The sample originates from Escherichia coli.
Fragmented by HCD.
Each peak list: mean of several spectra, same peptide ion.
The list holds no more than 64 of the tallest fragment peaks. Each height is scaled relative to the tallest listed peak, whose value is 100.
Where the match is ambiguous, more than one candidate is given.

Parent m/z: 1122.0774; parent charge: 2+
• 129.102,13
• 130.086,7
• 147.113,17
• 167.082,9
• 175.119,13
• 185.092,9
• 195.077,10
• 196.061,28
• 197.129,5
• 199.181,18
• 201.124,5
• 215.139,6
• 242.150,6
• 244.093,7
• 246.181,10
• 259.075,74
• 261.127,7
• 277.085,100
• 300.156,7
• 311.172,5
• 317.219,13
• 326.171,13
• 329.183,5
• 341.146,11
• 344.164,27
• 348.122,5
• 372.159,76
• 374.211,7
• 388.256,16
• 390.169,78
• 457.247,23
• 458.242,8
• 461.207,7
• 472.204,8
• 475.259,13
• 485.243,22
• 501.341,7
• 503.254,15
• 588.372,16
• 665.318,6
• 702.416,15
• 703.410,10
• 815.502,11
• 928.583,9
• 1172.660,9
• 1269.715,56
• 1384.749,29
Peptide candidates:
1. EM(ox)LIADGIDPN(deam)ELLNSLAAVK 0.99
Calculated monoisotopic mass: 2242.1403 Da
Explained intensity: 73%
Source protein: DNA-binding protein H-NS (hns, P0ACF8)
Organism: Escherichia coli
Order taken from the database: E1-M2, A5-D9, N11-E12
Fragment matches: [(129.102, "y1-H2O"), (130.086, "y1-NH3"), (147.113, "y1"), (201.124, "int SL"), (242.150, "int AAV"), (244.093, "int ADG"), (246.181, "y2"), (259.075, "b2-H2O"), (261.127, "int M(ox)L"), (277.085, "b2"), (300.156, "int IAD"), (317.219, "y3"), (326.171, "b3-CH4SO"), (372.159, "b3-H2O"), (374.211, "int M(ox)LI"), (388.256, "y4"), (390.169, "b3"), (475.259, "a4"), (485.243, "b4-H2O"), (501.341, "y5"), (503.254, "b4"), (588.372, "y6"), (702.416, "y7"), (703.410, "y7 M+1"), (815.502, "y8"), (928.583, "y9"), (1172.660, "y11"), (1269.715, "y12")]